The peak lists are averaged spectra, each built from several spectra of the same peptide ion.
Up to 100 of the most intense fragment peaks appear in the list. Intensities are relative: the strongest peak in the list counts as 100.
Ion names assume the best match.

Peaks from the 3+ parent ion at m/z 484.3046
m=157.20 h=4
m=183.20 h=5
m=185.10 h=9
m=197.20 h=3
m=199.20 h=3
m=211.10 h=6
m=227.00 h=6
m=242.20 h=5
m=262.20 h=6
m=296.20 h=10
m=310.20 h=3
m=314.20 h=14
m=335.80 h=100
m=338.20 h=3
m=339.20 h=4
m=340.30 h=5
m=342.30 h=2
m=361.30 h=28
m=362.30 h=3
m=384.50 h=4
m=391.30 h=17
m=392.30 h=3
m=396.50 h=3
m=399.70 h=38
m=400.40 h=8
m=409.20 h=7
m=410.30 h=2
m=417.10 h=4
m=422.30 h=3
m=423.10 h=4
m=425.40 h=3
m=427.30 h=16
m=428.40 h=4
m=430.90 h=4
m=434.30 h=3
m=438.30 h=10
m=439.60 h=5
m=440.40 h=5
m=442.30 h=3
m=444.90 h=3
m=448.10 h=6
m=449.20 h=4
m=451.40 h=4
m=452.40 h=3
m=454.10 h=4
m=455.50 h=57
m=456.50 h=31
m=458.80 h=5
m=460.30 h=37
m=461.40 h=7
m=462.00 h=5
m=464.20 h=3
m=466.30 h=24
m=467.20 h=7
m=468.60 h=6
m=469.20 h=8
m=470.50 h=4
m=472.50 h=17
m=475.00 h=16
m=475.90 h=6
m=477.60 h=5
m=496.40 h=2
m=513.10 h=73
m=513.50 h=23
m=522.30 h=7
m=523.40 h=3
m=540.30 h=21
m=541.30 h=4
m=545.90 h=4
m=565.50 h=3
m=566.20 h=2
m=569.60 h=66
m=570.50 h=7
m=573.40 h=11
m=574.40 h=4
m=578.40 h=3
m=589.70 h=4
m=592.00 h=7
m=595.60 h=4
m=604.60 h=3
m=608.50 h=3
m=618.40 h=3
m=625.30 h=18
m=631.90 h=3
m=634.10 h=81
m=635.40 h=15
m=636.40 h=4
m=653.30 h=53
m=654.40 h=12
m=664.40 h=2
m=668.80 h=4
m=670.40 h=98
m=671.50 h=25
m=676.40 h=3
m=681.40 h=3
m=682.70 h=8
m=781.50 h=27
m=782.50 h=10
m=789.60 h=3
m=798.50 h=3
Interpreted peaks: 262.20 y2, 361.30 y3, 460.30 y4, 573.40 y5, 670.40 y6, 335.80 y6++, 798.50 y7, 399.70 y7++, 513.10 y9++, 569.60 y10++, 634.10 y11++, 455.50 y12+++, 185.10 b2, 314.20 b3, 427.30 b4, 540.30 b5, 653.30 b6, 781.50 b7, 442.30 y4-H2O, 296.20 b3-H2O, 635.40 b6-H2O, 362.30 y3 iso1, 428.40 b4 iso1, 461.40 y4 iso1, 541.30 b5 iso1, 574.40 y5 iso1, 636.40 b6-H2O iso1, 654.40 b6 iso1, 671.50 y6 iso1, 782.50 b7 iso1
Ranking:
  SPEILLKPLVVSR, probability 0.99
Elemental formula: C67H119N17O18; Theoretical neutral mass: 1449.8919 Da; Matched intensity: 67%; Bond coverage: 11 of 12; Species: Schizosaccharomyces pombe; Residues the ladder does not order: S12-R13

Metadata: The sample analysed here came from Schizosaccharomyces pombe. Ion dissociation was performed by CID. Fragment m/z values are accurate only to about 0.5.